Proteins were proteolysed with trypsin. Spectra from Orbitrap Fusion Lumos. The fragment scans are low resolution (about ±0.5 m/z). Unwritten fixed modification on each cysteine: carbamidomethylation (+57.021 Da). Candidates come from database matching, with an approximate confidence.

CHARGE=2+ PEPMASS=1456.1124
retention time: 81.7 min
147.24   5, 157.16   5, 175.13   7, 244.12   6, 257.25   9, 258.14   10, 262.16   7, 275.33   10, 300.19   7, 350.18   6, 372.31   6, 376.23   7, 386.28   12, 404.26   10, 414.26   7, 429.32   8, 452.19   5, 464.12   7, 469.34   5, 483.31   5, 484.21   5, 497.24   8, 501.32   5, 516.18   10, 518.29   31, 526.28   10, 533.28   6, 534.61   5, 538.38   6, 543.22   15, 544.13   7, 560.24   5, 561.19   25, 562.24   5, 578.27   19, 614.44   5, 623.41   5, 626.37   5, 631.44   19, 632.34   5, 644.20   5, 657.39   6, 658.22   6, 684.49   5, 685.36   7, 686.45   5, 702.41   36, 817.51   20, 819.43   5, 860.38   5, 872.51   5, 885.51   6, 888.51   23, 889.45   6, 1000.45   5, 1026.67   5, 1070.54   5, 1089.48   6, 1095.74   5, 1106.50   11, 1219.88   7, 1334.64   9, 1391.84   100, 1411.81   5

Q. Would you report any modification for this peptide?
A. Yes. The peptide carries the following: oxidation on M3 and dioxidation on W18.

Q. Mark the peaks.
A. {"147.24": "y1", "175.13": "a2", "257.25": "y2-H2O", "258.14": "y2-NH3", "275.33": "y2", "350.18": "b3", "386.28": "y3-H2O", "404.26": "y3", "464.12": "b4", "501.32": "y4-NH3", "518.29": "y4", "560.24": "b5-H2O", "561.19": "b5-NH3", "562.24": "b5-NH3 M+1", "578.27": "b5", "614.44": "y5-NH3", "631.44": "y5", "632.34": "y5 M+1", "657.39": "b6-H2O", "658.22": "b6-NH3", "684.49": "y6-H2O", "685.36": "y6-NH3", "702.41": "y6", "817.51": "y7", "860.38": "b8-NH3", "888.51": "y8", "889.45": "y8 M+1", "1089.48": "y9-NH3", "1106.50": "y9", "1334.64": "y11"}

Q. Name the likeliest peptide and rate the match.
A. {"SDM[Oxidation]NNPSDENTGALDDLW[Dioxidation]ADALNEQK": 0.90}

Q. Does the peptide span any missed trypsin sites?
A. No missed sites.

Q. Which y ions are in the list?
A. y1, y2, y3, y4, y5, y6, y7, y8, y9 and y11.

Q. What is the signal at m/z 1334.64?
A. Identity of m/z 1334.64: y11 - the last 11 residues (DLWADALNEQK), charge 1+.